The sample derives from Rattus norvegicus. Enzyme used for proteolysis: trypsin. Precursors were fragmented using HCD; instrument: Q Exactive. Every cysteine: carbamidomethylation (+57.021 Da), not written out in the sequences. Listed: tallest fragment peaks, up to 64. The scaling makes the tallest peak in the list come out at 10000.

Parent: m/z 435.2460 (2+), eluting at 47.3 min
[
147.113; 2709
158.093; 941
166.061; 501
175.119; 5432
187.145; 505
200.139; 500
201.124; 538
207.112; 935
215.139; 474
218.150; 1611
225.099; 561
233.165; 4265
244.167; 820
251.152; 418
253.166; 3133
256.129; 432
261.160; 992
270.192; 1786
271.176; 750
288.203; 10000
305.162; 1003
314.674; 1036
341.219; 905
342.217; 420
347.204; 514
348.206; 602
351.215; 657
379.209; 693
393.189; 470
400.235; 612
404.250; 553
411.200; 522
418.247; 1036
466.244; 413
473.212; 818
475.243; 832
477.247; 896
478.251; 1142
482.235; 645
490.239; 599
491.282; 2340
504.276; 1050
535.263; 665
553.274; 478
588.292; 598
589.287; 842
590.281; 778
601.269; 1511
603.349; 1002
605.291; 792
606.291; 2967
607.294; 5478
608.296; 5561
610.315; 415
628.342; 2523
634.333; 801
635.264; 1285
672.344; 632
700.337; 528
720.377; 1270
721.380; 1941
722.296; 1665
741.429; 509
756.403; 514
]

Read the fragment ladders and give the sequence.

Given a precursor m/z of 435.2460 and a charge of 2+, the neutral mass equals 868.477 Da.

The y series is read from the C-terminus and starts from water plus a proton (19.018):
y1 147.113: +128.095 = K
y2 218.150: +71.037 = A
y4 404.250: +186.100 = possibly S + V (order not shown)
y5 491.282: +87.032 = S
y6 628.342: +137.060 = H
y7 741.429: +113.087 = L/I
The whole peptide (MH+) lies 128.06 above the last y ion, matching possibly Q, or A + G (order not shown)

Here is the b series, read from the N-terminus and starting from a proton (1.007):
b? 379.209: +378.202 = unidentified residues
b? 466.244: +87.035 = S
b? 553.274: +87.030 = S
Gap from the last b ion to MH+ - H2O: 298.20 = unidentified residues

From b 553.274, y 218.150 and the neutral mass: 99.07 = V

From these steps alone: <gap 128.06>LHSSVAK. L stands for leucine or isoleucine, which have the same mass.

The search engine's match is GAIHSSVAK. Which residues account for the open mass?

128.06 = GA (calculated 128.059)
Peptide mass: 868.477 Da (calculated).

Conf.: near certain
Annotation: y1+ = 147.11, y2-H2O+ = 200.14, y2-NH3+ = 201.12, y2+ = 218.15, y6++ = 314.67, a4+ = 351.22, b4+ = 379.21, y4+ = 404.25, b5+ = 466.24, y5+ = 491.28, b6-H2O+ = 535.26, b6+ = 553.27, y6+ = 628.34, b7-H2O+ = 634.33, y7+ = 741.43